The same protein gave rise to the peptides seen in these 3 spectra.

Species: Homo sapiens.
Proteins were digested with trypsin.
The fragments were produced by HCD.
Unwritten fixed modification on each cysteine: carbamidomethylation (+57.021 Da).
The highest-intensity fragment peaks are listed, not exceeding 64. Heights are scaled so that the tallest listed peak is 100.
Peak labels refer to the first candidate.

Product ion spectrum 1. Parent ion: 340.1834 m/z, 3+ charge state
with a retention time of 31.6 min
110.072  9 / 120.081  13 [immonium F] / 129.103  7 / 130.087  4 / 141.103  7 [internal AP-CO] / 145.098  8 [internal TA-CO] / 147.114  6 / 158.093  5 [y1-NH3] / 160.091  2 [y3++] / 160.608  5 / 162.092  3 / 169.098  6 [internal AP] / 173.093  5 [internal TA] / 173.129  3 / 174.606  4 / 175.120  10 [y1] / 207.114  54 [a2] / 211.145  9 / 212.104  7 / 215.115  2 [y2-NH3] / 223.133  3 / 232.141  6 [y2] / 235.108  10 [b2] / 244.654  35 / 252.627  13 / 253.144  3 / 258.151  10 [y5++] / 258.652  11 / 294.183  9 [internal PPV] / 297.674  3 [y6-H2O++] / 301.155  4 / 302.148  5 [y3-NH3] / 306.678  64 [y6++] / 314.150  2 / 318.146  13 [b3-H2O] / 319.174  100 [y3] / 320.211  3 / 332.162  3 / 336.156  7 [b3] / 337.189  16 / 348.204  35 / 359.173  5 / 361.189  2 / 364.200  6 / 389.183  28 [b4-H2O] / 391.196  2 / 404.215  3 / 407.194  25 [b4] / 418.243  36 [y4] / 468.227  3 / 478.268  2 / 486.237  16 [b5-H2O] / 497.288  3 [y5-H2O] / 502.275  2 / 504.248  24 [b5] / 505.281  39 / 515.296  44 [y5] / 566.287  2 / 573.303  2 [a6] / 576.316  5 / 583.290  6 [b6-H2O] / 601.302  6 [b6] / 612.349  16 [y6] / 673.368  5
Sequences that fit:
1. SFTAPPVSGR, probability 99%

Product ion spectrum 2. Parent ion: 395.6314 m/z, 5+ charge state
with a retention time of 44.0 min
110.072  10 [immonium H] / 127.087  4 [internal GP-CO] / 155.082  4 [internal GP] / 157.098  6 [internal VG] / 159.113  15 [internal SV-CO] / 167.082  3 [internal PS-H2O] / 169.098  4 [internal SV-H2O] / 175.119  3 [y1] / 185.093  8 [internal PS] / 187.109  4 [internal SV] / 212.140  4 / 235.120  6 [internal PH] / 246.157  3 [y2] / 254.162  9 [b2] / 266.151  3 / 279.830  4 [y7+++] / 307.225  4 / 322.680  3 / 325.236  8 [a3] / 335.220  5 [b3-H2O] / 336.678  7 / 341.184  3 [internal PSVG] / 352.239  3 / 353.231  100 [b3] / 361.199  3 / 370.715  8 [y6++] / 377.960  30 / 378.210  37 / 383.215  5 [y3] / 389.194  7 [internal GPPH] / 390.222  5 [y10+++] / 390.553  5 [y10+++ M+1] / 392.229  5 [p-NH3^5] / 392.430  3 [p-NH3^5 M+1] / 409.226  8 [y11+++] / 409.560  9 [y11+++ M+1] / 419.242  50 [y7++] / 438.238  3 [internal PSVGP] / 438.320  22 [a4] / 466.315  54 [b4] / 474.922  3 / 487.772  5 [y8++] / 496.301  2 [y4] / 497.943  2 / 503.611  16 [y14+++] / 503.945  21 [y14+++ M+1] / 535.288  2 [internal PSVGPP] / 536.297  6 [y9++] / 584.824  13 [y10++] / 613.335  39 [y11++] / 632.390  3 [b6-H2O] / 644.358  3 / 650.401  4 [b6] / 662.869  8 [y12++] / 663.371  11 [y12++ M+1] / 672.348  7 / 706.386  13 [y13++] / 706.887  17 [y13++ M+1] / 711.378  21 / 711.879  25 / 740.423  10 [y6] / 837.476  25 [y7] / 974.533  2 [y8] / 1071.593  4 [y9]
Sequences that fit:
1. RPVLPSVGPPHPPFLHAR, probability 99%

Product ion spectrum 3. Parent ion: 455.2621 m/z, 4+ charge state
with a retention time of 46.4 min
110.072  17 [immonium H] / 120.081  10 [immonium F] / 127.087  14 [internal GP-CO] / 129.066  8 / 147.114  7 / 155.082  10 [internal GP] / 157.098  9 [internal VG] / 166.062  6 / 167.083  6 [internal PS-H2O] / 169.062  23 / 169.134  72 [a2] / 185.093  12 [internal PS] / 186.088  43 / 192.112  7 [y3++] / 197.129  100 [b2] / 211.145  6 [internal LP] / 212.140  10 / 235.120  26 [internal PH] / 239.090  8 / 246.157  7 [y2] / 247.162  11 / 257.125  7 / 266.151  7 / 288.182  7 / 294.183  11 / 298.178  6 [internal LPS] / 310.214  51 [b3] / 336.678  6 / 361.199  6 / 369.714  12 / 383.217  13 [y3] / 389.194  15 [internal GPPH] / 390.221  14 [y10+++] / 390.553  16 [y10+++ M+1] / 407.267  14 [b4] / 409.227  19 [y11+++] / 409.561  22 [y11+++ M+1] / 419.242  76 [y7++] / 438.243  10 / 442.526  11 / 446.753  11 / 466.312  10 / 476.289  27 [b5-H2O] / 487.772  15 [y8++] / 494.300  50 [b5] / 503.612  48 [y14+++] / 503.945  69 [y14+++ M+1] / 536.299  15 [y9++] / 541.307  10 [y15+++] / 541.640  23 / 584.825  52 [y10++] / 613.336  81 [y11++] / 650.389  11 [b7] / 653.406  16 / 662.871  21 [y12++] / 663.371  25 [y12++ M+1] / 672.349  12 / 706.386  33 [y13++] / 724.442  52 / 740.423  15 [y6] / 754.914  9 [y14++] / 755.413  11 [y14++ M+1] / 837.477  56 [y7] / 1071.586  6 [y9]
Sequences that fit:
1. PVLPSVGPPHPPFLHAR, probability 99%

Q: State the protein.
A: Coiled-coil domain-containing protein 120 (CCDC120, Q96HB5).

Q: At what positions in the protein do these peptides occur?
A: RPVLPSVGPPHPPFLHAR (576-593), PVLPSVGPPHPPFLHAR (577-593), SFTAPPVSGR (615-624).

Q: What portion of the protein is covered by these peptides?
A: 28 of 630 residues, which is 4%.